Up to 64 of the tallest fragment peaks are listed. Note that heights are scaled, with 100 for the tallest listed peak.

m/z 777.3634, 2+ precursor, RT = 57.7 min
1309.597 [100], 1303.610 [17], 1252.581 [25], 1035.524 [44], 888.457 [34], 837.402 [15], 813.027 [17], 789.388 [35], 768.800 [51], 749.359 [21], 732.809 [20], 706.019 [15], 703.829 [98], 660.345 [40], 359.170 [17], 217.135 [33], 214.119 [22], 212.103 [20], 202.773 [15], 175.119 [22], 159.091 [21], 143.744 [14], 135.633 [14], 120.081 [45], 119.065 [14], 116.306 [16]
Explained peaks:
175.119,y1
660.345,y5
789.388,y6
888.457,y7
1035.524,y8
1252.581,y10
1309.597,y11
703.829,y12++
359.170,b4
217.135,a2
212.103,internal-PGG
120.081,immonium F
159.091,immonium W
ID: FPGGC[+57.0215]FVEGEWLR, 99%
Chemical formula: C72H100N18O19S | Calculated mass: 1552.7133 Da | Intensity explained: 68% | Backbone bonds with an ion: 9 of 12 | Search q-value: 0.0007

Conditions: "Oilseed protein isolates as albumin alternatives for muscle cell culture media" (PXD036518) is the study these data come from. Recorded for this sample: organism: Glycine max; material: soybean protein isolate; extract: alkaline extraction, acid precipitation, soluble at pH 7.2, ultrafiltration 3 kDa. Proteolytic enzyme: trypsin. Spectra from Orbitrap Exploris 480, fragmentation method HCD.